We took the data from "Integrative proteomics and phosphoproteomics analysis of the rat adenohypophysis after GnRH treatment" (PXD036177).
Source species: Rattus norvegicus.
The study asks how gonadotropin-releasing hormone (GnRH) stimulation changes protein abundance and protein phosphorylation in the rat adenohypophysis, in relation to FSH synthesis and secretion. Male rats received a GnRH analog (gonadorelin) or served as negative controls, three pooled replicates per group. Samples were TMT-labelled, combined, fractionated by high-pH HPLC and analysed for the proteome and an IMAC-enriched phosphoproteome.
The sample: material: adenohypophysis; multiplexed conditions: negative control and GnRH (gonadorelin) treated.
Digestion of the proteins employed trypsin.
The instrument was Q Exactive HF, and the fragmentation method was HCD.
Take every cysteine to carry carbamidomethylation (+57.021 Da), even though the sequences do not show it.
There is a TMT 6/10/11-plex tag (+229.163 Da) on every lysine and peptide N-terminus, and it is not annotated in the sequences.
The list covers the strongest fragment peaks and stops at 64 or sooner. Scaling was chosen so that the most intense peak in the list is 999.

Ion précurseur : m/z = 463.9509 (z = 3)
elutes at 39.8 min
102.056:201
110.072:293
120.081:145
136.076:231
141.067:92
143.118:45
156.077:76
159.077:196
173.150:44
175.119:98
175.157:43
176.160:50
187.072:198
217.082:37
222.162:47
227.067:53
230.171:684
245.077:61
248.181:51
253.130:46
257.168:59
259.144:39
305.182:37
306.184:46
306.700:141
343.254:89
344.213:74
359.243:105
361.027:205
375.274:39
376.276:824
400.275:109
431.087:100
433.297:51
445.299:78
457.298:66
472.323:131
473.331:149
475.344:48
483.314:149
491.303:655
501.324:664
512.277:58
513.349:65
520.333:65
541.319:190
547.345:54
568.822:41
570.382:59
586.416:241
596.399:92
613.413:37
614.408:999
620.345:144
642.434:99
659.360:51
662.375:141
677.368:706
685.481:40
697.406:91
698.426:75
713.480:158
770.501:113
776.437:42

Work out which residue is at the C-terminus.
Residue: lysine (K).

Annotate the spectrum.
102.056 imm(E) | 141.067 internal GT-H2O | 159.077 internal GT | 187.072 internal GE | 217.082 internal ED-CO | 227.067 internal ED-H2O | 230.171 tag ion | 245.077 internal ED | 343.254 b1 | 376.276 y1 | 400.275 b2 | 473.331 a3 | 483.314 b3-H2O | 491.303 y2 | 501.324 b3 | 586.416 a4 | 596.399 b4-H2O | 614.408 b4 | 620.345 y3 | 659.360 y4-H2O | 677.368 y4 | 685.481 a5 | 713.480 b5 | 770.501 b6 | 776.437 y5

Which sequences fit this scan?
LGTLVGEDK
Estimated confidence: very strong

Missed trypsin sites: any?
No site was missed.

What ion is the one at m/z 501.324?
It is b3 at m/z 501.324: the first 3 residues (LGT), charge 1+.

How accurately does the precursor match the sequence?
The error is +2.0 ppm, given a calculated m/z of 463.9500.

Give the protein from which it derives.
NADH dehydrogenase [ubiquinone] 1 alpha subcomplex subunit 12 (Ndufa12, F1LXA0), residues 39 to 47; number of other genes with the same peptide: 1.